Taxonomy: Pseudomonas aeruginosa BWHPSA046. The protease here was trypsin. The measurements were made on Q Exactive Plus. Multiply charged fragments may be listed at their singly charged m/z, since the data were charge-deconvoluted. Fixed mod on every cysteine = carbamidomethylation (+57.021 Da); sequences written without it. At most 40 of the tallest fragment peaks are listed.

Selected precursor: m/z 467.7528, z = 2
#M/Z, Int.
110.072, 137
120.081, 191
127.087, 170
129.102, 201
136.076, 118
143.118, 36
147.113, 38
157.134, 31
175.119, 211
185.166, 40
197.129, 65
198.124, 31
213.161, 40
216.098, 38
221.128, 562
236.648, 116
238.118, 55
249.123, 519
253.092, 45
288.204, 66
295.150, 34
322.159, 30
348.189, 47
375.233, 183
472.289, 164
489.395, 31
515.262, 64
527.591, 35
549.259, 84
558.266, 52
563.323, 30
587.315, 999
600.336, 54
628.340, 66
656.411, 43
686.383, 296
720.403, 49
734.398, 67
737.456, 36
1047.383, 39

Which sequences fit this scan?
TFVPDSLR
Est. probability: 98%

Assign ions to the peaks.
120.081 -> imm. F, 175.119 -> y1, 197.129 -> internal VP, 221.128 -> a2, 249.123 -> b2, 288.204 -> y2, 348.189 -> b3, 375.233 -> y3, 587.315 -> y5, 686.383 -> y6